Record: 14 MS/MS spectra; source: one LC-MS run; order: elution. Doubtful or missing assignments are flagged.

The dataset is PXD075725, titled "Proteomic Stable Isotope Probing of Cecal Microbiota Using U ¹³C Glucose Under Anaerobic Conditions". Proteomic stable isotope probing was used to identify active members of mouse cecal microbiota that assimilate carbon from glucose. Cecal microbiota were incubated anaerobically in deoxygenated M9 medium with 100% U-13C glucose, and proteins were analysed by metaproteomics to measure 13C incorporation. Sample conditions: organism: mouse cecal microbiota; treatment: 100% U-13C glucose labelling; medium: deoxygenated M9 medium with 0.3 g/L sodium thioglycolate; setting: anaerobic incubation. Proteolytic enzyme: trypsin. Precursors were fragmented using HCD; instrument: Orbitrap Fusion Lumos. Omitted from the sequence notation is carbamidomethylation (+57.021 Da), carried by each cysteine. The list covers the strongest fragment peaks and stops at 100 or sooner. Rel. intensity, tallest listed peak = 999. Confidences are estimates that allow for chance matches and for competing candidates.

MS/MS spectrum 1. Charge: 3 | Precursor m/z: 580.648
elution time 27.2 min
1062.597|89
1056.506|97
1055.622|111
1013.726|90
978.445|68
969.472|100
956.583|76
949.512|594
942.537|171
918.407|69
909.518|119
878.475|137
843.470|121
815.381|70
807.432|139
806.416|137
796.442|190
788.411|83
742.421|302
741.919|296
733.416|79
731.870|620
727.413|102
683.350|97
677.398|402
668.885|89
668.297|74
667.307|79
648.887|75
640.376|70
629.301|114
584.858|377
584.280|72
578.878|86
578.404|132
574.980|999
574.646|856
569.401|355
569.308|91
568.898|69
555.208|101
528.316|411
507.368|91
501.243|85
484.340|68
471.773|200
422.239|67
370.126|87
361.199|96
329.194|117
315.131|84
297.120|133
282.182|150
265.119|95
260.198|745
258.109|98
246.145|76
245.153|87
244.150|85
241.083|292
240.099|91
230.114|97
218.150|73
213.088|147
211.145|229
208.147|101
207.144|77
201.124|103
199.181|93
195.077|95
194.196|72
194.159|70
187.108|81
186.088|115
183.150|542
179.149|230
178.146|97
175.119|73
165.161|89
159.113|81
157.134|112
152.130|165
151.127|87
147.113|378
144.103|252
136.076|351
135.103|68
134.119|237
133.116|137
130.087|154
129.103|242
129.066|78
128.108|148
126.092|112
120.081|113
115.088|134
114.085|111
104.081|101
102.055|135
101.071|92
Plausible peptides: unassigned

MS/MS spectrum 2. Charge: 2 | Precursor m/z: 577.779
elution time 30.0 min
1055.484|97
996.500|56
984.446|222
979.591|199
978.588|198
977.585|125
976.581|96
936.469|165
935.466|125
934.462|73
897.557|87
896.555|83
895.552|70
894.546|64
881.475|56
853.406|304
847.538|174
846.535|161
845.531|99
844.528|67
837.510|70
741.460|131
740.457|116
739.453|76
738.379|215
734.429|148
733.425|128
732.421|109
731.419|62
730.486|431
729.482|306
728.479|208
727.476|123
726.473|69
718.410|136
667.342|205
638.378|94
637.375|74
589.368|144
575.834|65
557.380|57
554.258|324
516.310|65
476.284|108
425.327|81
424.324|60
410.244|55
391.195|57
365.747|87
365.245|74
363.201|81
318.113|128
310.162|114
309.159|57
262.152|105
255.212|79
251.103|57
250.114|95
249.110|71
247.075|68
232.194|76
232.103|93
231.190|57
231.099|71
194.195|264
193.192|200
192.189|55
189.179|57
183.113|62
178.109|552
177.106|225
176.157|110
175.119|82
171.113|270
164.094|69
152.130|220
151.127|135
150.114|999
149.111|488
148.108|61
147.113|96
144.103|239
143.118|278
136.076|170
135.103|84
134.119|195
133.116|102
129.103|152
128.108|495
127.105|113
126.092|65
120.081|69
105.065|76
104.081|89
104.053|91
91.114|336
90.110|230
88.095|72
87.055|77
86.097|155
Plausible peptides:
1) VAMDAIYESR [99%]
Monoisotopic mass: 1153.5438 Da; Explained intensity: 18%; Cleavages seen: 9 of 9; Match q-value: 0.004; Cleavage: one end was not made by the enzyme; Order not fixed by the main ion series: none
Assigned peaks:
- 175.12: y1 +R
- 262.15: y2 +S
- 391.20: y3 +E
- 554.26: y4 +Y
- 667.34: y5 +I
- 738.38: y6 +A
- 853.41: y7 +D
- 984.45: y8 +M
- 1055.48: y9 +A
- 171.11: b2 +VA
- 143.12: a2
- 86.10: imm L/I
- 104.05: imm M
- 136.08: imm Y

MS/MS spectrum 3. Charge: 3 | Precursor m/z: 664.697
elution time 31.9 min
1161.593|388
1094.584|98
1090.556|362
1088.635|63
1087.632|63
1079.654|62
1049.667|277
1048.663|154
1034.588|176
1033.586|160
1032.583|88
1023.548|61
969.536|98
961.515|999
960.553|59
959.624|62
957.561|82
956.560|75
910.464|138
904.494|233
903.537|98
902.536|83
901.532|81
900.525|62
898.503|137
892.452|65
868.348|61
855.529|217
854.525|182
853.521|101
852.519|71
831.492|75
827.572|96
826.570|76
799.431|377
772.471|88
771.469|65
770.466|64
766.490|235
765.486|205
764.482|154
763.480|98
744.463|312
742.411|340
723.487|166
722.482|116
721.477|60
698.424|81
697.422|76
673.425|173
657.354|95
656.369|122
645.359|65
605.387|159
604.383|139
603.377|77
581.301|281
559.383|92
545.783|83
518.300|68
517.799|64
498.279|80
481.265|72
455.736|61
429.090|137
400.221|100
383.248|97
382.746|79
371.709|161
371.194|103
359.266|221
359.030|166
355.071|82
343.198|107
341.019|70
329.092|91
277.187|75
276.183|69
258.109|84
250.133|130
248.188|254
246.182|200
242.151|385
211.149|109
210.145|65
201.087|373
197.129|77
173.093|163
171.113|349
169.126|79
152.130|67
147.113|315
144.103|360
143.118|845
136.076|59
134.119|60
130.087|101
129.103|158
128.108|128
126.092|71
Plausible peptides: no reliable match

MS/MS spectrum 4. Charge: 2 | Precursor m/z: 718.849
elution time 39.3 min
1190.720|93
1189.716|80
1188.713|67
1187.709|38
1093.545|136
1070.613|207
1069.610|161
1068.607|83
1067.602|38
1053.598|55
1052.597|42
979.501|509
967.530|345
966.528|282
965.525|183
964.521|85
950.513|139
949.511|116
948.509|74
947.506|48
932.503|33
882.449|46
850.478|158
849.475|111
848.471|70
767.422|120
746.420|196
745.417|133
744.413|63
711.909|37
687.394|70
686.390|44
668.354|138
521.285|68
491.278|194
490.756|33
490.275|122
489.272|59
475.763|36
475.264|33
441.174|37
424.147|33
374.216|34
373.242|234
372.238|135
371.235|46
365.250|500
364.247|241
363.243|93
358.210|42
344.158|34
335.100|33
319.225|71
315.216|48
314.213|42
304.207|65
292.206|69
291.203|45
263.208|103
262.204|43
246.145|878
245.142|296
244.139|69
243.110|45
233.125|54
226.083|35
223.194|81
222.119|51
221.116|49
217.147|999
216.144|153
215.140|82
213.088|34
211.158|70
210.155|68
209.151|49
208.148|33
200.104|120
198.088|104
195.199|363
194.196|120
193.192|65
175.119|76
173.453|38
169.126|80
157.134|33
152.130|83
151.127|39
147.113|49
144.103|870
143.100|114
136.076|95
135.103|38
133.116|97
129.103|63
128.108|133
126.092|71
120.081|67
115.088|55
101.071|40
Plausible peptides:
1) GSAQNPDVFFQAR [40%]
Assigned peaks:
- 175.12: y1 +R
- 374.22: y3 +QA
- 521.29: y4 +F
- 668.35: y5 +F
- 767.42: y6 +V
- 882.45: y7 +D
- 979.50: y8 +P
- 1093.55: y9 +N
- 344.16: b4
- 198.09: b3-H2O
- 441.17: b5-NH3
- 101.07: imm Q
- 120.08: imm F

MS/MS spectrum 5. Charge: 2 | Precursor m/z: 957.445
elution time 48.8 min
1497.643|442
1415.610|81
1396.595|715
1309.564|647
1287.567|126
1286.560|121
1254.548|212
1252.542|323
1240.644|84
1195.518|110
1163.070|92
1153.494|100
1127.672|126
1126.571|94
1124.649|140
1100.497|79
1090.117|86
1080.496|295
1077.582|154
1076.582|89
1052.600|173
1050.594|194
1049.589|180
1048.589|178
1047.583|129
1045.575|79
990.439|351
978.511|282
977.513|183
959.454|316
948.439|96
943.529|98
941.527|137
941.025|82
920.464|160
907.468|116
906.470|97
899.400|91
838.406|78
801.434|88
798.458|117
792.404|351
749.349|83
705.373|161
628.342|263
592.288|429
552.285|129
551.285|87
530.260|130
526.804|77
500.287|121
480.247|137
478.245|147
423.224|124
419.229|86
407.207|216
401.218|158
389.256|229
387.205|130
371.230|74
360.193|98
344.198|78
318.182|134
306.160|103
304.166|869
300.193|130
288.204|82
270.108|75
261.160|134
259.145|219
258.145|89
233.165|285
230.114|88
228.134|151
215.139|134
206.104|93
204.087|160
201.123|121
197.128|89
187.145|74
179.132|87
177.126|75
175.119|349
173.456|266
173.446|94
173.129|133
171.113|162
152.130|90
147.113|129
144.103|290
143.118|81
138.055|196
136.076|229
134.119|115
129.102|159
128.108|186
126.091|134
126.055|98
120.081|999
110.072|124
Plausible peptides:
1) IGMLTSGGDCQSLNATMR picked at isotope +2 [99%]
Monoisotopic mass: 1910.8649 Da; Explained intensity: 27%; Cleavages seen: 15 of 17; Order not fixed by the main ion series: I1-G2, M3-L4
Assigned peaks:
- 175.12: y1 +R
- 306.16: y2 +M
- 407.21: y3 +T
- 478.25: y4 +A
- 592.29: y5 +N
- 705.37: y6 +L
- 792.40: y7 +S
- 920.46: y8 +Q
- 1080.50: y9 +C
- 1195.52: y10 +D
- 1252.54: y11 +G
- 1309.56: y12 +G
- 1396.60: y13 +S
- 1497.64: y14 +T
- 171.11: b2 +IG
- 143.12: a2

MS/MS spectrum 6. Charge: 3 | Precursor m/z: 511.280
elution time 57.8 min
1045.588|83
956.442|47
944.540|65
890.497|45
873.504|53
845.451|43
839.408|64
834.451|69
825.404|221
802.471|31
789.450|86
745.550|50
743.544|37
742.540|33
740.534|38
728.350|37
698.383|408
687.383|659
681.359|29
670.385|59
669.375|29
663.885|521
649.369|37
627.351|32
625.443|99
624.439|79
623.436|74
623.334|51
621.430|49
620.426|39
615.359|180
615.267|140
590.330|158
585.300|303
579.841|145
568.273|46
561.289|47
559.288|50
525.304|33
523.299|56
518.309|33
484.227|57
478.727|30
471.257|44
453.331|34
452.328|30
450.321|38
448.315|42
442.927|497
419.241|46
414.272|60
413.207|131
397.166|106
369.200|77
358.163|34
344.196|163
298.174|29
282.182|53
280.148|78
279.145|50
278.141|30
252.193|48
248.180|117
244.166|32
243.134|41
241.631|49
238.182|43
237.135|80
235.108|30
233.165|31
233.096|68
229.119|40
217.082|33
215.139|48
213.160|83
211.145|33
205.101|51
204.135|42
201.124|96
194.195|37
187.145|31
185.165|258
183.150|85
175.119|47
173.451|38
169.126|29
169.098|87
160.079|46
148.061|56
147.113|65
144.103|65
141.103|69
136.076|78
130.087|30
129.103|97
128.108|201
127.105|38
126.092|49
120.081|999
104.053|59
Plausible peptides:
1) KN[+0.9840]GGLNIFPPFAQK [85%]
Monoisotopic mass: 1530.8195 Da; Explained intensity: 34%; Cleavages seen: 6 of 13; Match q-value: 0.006; Order not fixed by the main ion series: K1-L5, P10-Q13
Assigned peaks:
- 147.11: y1 +K
- 590.33: y5
- 687.38: y6 +P
- 344.20: y6++
- 834.45: y7 +F
- 471.26: b5
- 585.30: b6 +N
- 698.38: b7 +I
- 845.45: b8 +F
- 129.10: y1-H2O
- 130.09: y1-NH3
- 568.27: b6-NH3
- 681.36: b7-NH3
- 670.39: a7
- 120.08: imm F

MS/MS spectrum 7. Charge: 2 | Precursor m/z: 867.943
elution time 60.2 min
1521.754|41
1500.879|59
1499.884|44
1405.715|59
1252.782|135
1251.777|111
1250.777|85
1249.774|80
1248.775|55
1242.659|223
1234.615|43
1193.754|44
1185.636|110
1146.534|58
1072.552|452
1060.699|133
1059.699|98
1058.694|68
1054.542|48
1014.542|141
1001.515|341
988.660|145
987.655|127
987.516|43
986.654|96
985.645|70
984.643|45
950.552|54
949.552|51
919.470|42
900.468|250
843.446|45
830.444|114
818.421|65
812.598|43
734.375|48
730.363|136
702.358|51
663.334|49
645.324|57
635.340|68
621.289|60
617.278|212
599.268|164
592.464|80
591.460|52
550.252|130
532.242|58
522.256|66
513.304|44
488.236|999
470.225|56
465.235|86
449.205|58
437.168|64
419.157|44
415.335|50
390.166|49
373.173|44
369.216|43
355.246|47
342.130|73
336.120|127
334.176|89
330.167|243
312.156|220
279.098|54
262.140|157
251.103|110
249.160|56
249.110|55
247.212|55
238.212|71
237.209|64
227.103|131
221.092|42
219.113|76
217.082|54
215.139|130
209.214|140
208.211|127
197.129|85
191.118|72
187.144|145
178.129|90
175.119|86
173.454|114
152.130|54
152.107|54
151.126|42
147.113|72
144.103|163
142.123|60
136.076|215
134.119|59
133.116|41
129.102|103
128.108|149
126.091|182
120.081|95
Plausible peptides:
1) LTDYGLATGLIQ[+0.9840]PEDK [99%]
Monoisotopic mass: 1733.8723 Da; Explained intensity: 56%; Cleavages seen: 13 of 15; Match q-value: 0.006; Order not fixed by the main ion series: L1-T2, P13-E14
Assigned peaks:
- 147.11: y1 +K
- 262.14: y2 +D
- 488.24: y4 +PE
- 617.28: y5 +Q[+0.9840]
- 730.36: y6 +I
- 843.45: y7 +L
- 900.47: y8 +G
- 1001.52: y9 +T
- 1072.55: y10 +A
- 1185.64: y11 +L
- 1242.66: y12 +G
- 1405.72: y13 +Y
- 215.14: b2 +LT
- 330.17: b3 +D
- 550.25: b5 +YG
- 663.33: b6 +L
- 734.38: b7 +A
- 129.10: y1-H2O
- 373.17: y3-H2O
- 470.23: y4-H2O
- 599.27: y5-H2O
- 1054.54: y10-H2O
- 197.13: b2-H2O
- 312.16: b3-H2O
- 532.24: b5-H2O
- 645.32: b6-H2O
- 987.52: b10-H2O
- 187.14: a2
- 522.26: a5
- 635.34: a6
- 217.08: int TD
- 221.09: int YG
- 227.10: int Q[+0.9840]P
- 251.10: int DY-CO
- 279.10: int DY
- 334.18: int YGL
- 336.12: int DYG
- 342.13: int PED
- 437.17: int TDYG
- 449.21: int DYGL
- 136.08: imm Y

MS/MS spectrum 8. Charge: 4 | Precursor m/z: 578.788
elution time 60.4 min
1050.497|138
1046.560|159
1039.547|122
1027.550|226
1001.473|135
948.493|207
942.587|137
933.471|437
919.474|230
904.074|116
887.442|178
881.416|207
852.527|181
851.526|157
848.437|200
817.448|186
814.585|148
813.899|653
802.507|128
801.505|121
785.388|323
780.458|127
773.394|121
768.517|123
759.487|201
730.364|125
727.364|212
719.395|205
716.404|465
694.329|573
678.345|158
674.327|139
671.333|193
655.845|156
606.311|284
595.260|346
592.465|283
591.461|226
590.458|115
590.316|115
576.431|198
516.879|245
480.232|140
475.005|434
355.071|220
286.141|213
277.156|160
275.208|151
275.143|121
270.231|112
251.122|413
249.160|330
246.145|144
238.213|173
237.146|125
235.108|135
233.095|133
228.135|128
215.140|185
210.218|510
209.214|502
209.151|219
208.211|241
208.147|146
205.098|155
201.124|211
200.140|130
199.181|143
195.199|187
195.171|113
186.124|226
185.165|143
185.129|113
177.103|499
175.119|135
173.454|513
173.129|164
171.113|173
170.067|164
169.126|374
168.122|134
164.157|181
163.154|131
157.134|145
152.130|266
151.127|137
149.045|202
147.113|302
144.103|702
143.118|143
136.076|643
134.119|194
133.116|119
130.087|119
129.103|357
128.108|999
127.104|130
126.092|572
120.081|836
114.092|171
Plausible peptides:
1) MFDFERPNIEIAEISEDKK picked at isotope +1 [90%]
Monoisotopic mass: 2310.1202 Da; Explained intensity: 15%; Cleavages seen: 8 of 18; Order not fixed by the main ion series: D3-I11, S15-D17
Assigned peaks:
- 147.11: y1 +K
- 275.21: y2 +K
- 606.31: y5 +SED
- 719.40: y6 +I
- 848.44: y7 +E
- 919.47: y8 +A
- 678.35: y17+++
- 727.36: y18+++ +F
- 129.10: y1-H2O
- 130.09: y1-NH3
- 251.12: a2
- 120.08: imm F

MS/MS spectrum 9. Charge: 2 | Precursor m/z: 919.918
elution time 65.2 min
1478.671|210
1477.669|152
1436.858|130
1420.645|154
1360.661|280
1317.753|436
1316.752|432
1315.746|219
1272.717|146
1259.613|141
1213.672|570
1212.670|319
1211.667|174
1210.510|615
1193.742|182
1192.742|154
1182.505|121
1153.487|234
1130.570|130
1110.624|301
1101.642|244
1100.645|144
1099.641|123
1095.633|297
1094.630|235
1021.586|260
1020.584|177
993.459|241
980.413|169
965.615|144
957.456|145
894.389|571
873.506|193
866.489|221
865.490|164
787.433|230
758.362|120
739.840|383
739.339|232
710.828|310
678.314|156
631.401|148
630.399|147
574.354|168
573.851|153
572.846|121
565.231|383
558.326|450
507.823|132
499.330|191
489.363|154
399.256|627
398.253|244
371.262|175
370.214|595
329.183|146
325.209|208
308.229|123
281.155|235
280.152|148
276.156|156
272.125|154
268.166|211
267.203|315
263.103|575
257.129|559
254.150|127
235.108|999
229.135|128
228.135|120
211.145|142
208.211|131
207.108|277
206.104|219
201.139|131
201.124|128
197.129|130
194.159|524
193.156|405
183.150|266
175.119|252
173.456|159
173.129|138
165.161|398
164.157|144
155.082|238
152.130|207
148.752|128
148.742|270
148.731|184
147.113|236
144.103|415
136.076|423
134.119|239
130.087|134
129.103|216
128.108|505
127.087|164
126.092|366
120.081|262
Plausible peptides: unassigned

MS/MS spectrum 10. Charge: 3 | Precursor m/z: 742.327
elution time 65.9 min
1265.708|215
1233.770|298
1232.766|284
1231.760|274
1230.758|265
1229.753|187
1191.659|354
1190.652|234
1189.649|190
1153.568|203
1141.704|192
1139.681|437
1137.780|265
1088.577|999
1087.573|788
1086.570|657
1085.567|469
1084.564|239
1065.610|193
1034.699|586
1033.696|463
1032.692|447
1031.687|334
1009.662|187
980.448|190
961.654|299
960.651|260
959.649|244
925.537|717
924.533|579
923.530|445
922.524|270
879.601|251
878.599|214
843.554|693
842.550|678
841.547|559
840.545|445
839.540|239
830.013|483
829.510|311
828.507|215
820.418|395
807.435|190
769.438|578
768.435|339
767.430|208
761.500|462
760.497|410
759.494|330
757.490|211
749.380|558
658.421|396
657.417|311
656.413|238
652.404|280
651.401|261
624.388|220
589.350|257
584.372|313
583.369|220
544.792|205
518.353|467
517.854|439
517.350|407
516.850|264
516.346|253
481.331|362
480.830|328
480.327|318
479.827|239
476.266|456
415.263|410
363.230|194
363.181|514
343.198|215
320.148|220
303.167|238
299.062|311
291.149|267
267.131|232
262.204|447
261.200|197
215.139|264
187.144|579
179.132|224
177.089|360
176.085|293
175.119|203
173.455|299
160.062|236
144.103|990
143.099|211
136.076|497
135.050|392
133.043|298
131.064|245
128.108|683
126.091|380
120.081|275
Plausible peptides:
1) TLCYFNTETNCACILGMR picked at isotope +1 [90%]
Monoisotopic mass: 2222.9581 Da; Explained intensity: 13%; Cleavages seen: 8 of 17; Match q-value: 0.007; Order not fixed by the main ion series: T1-L2, C3-N10, G16-M17
Assigned peaks:
- 175.12: y1 +R
- 363.18: y3 +GM
- 476.27: y4 +L
- 589.35: y5 +I
- 749.38: y6 +C
- 820.42: y7 +A
- 980.45: y8 +C
- 215.14: b2 +TL
- 187.14: a2
- 120.08: imm F
- 133.04: imm C(cam)
- 136.08: imm Y

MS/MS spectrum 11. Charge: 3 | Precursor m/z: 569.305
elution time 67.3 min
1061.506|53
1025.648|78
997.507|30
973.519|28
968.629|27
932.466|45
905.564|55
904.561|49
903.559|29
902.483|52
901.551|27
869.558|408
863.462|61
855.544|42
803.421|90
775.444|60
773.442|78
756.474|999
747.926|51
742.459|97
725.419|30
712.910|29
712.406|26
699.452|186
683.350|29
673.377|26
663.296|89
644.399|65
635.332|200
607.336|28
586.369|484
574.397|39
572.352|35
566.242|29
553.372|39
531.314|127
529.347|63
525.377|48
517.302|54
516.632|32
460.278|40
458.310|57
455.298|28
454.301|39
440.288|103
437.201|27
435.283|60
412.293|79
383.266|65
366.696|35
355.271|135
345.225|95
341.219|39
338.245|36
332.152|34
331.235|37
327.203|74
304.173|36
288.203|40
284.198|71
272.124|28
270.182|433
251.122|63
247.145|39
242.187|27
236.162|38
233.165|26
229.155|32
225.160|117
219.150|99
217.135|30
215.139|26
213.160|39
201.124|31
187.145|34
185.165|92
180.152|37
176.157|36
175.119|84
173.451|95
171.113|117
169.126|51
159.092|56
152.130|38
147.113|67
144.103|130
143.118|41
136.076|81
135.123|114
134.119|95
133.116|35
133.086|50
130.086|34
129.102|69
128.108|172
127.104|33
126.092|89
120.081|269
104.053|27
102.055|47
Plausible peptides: none found

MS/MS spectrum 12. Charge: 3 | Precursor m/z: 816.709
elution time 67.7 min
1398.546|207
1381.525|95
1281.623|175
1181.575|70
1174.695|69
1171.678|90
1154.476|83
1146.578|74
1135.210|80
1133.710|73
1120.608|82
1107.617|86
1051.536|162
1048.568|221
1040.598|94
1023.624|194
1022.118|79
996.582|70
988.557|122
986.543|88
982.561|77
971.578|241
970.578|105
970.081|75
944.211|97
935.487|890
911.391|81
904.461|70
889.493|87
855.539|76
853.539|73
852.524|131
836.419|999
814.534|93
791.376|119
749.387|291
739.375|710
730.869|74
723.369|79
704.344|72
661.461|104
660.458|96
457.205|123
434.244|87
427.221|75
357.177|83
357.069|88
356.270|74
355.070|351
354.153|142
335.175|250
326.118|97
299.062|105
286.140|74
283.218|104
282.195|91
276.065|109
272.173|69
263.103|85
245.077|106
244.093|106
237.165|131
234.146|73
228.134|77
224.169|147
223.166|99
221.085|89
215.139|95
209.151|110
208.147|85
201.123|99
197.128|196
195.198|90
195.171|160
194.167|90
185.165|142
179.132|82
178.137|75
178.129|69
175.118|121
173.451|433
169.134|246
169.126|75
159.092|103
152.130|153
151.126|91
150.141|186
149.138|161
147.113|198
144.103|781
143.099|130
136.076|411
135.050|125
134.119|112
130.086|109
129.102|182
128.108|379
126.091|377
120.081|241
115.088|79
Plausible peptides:
1) AAANESFGYNEDEIVSSDIVGMK picked at isotope +2 [90%]
Monoisotopic mass: 2445.1006 Da; Explained intensity: 29%; Cleavages seen: 10 of 22; Order not fixed by the main ion series: A1-E5, S6-Y9, N10-E11, D12-E13, S17-I19, G21-M22
Assigned peaks:
- 147.11: y1 +K
- 335.18: y3 +GM
- 434.24: y4 +V
- 749.39: y7 +SDI
- 836.42: y8 +S
- 935.49: y9 +V
- 1048.57: y10 +I
- 457.21: b5
- 911.39: b9
- 1154.48: b11 +NE
- 1398.55: b13 +DE
- 129.10: y1-H2O
- 130.09: y1-NH3
- 1381.53: b13-NH3
- 115.09: a2
- 120.08: imm F
- 136.08: imm Y

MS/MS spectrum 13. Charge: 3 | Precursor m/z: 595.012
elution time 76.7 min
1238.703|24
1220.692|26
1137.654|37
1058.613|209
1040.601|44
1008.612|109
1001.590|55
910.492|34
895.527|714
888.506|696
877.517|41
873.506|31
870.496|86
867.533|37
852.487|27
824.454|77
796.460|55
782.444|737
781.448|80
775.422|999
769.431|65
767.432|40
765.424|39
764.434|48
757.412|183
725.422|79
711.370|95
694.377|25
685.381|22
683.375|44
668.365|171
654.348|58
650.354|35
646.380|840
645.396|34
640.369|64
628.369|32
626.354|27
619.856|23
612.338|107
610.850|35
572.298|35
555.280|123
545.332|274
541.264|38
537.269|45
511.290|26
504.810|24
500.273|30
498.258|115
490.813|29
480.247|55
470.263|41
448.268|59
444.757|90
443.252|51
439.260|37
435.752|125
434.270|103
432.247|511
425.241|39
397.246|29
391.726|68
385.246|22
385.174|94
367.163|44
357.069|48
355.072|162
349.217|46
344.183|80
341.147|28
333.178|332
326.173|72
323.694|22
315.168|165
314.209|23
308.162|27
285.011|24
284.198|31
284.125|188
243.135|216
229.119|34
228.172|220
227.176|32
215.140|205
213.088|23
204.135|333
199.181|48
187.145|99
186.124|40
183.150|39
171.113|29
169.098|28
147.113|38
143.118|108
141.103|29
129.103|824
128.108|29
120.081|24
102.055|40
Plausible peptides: unassigned

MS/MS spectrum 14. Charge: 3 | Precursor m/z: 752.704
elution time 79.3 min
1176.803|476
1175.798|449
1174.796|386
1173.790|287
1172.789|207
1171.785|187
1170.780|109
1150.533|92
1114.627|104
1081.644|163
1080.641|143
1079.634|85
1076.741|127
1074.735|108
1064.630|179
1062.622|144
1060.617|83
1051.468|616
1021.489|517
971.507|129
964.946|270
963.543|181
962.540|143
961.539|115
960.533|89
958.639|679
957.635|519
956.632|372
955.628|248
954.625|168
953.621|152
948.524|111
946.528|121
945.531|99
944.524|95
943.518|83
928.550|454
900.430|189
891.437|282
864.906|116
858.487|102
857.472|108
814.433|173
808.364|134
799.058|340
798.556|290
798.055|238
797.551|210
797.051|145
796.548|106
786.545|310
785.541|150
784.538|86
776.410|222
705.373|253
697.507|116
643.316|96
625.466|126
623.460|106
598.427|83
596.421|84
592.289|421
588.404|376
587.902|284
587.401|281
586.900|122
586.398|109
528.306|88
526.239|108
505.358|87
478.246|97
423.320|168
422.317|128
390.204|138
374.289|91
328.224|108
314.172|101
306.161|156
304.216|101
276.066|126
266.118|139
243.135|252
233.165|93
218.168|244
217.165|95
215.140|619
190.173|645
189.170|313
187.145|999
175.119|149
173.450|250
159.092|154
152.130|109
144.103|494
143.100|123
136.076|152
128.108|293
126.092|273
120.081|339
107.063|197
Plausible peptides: no reliable match